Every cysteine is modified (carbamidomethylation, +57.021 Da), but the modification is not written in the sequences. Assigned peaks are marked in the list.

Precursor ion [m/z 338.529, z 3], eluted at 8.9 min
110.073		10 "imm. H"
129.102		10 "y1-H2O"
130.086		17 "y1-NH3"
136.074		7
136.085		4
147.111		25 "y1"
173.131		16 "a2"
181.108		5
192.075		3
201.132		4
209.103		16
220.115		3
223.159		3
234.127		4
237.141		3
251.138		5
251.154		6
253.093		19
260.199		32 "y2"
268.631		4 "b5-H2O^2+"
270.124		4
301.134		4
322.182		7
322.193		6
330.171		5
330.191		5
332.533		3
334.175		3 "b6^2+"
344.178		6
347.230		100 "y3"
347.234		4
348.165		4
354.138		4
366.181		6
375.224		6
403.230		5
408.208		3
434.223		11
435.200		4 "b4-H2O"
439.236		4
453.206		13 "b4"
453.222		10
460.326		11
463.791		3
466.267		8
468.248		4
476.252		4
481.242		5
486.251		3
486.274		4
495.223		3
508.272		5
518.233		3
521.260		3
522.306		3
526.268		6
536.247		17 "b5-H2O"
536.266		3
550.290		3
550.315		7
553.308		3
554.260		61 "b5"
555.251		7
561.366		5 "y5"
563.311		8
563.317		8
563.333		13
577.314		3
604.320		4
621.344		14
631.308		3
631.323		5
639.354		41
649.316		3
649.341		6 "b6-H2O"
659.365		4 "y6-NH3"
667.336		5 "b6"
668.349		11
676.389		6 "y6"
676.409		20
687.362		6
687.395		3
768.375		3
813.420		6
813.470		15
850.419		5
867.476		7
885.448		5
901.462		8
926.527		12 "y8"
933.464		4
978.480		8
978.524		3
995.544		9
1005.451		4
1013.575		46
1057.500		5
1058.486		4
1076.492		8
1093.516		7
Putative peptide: SLHDTLSIK [99%]
Modified residues: none | Intensity explained: 38% | Cleavages seen: 7 of 8 | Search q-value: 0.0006

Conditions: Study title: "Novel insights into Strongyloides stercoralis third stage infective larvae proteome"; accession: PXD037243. The sample under study is from Strongyloides stercoralis. Sample details: material: infective third-stage larvae (iL3); time: 3 days agar plate culture; extract: RapiGest SF in TEAB lysate, tryptic digest. Protein cleavage by trypsin. Source instrument: TripleTOF 5600.